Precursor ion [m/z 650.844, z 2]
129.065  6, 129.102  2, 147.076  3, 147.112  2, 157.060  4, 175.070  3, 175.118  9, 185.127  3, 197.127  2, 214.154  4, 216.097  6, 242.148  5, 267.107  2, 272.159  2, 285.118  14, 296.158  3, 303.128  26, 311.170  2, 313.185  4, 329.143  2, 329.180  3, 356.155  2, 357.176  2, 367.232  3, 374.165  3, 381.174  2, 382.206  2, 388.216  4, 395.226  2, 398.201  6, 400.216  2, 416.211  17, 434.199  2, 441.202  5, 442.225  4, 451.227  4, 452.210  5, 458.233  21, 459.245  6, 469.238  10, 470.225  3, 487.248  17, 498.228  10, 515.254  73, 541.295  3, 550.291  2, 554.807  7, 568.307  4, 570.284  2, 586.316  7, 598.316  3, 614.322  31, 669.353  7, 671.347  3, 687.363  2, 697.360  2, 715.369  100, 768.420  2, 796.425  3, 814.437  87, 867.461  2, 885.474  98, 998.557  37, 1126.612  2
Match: SSQLAVTVGPGER
Reliability: very strong
Lower-ranked matches: nothing close
Modifications: none | Share of listed intensity explained: 91% | Bonds covered: 9 of 12 | Organism: Homo sapiens
Peak identities: 147.08 a2, 157.06 b2-H2O, 175.07 b2, 175.12 y1, 185.13 internal LA, 214.15 internal QL-CO, 216.10 internal SQ, 242.15 internal QL, 272.16 internal AVT, 285.12 b3-H2O, 303.13 b3, 311.17 internal VGPG, 313.19 internal QLA, 329.18 internal SQL, 388.22 a4, 398.20 b4-H2O, 400.22 internal SQLA, 416.21 b4, 441.20 y4-NH3, 458.23 y4, 469.24 b5-H2O, 470.23 b5-NH3, 487.25 b5, 498.23 y5-NH3, 515.25 y5, 554.81 y11-H2O(2+), 568.31 b6-H2O, 586.32 b6, 598.32 y12-H2O(2+), 614.32 y6, 669.35 b7-H2O, 687.36 b7, 697.36 y7-H2O, 715.37 y7, 768.42 b8-H2O, 796.43 y8-H2O, 814.44 y8, 867.46 y9-H2O, 885.47 y9, 998.56 y10, 1126.61 y11

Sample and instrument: Material from Homo sapiens was analysed. Fragmentation by HCD.